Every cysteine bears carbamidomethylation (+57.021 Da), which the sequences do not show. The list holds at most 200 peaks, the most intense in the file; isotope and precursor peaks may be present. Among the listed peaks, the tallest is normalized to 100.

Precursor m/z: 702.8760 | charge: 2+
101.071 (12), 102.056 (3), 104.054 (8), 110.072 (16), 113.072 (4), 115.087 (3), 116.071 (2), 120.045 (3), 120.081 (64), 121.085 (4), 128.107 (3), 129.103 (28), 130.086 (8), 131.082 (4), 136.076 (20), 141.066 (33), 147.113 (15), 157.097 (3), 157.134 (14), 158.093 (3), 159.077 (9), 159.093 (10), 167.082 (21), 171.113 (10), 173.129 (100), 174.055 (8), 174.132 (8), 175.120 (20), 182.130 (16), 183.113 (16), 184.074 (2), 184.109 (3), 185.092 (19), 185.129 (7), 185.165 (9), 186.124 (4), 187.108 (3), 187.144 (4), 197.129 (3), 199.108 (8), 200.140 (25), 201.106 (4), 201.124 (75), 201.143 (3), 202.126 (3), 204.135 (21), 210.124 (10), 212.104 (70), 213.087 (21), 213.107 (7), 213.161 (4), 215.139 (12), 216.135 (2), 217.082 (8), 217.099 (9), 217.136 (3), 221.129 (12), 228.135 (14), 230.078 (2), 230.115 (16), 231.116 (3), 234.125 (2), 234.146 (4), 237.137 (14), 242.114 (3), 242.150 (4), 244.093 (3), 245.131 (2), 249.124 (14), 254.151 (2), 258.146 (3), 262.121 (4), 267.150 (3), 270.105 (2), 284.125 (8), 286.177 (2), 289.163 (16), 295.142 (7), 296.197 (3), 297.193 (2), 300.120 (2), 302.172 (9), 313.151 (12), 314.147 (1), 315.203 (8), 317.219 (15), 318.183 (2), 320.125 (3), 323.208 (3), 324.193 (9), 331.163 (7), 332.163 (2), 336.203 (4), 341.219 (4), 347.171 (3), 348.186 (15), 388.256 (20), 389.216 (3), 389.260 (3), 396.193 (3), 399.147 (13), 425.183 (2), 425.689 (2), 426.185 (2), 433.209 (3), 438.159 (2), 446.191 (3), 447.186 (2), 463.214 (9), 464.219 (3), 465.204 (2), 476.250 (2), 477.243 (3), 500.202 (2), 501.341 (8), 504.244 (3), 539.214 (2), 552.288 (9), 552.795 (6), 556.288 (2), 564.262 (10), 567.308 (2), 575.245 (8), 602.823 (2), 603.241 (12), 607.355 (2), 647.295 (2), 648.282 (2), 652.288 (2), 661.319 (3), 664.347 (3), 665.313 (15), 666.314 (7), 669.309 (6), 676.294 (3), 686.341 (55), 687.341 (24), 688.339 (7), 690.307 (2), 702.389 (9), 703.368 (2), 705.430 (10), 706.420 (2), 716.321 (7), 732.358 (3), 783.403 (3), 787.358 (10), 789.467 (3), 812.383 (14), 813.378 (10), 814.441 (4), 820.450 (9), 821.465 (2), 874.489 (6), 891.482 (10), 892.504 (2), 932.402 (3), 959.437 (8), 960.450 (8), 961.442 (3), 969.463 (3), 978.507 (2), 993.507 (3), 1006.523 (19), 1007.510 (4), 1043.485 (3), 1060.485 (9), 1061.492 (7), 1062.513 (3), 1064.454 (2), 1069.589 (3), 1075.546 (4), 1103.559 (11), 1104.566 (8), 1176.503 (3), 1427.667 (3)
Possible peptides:
1) TVTPDADGFIALGK, secure
PTMs: none
Monoisotopic mass: 1403.7296 Da
Matched intensity: 32%
Backbone bonds with an ion: 10 of 13
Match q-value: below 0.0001
Measured neutral mass: 1403.737 Da
Stretches of unproven order: T1-V2, D5-A6, G8-F9
Interpreted peaks: immonium F at 120.081, immonium F isotope at 121.085, y1-H2O+ at 129.103, y1-NH3+ at 130.086, y1+ at 147.113, a2+ at 173.129, a2+ isotope at 174.132, b2-H2O+ at 183.113, y2-H2O+ at 186.124, y2-NH3+ at 187.108, b2+ at 201.124, b2+ isotope at 202.126, y2+ at 204.135, ALG internal at 242.150, ADG internal at 244.093, PDA internal at 284.125, b3+ at 302.172, y3+ at 317.219, GFI internal at 318.183, DGF internal at 320.125, y4+ at 388.256, GFIA internal at 389.216, y4+ isotope at 389.260, DGFI internal at 433.209, y5+ at 501.341, y11++ at 552.288, y11++ isotope at 552.795, PDADGF internal at 603.241, y7+ at 705.430, y8+ at 820.450, y10+ at 1006.523

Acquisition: Species: Neurospora crassa. Recorded for this sample: strain: FGSC 2489; genotype: wild type; medium: Vogel's salts, pre-grown on 2% sucrose; treatment: cellobiose; dose: 0.5%; time: 2 minute. The digesting enzyme was trypsin. Mass spectrometer used: Q Exactive.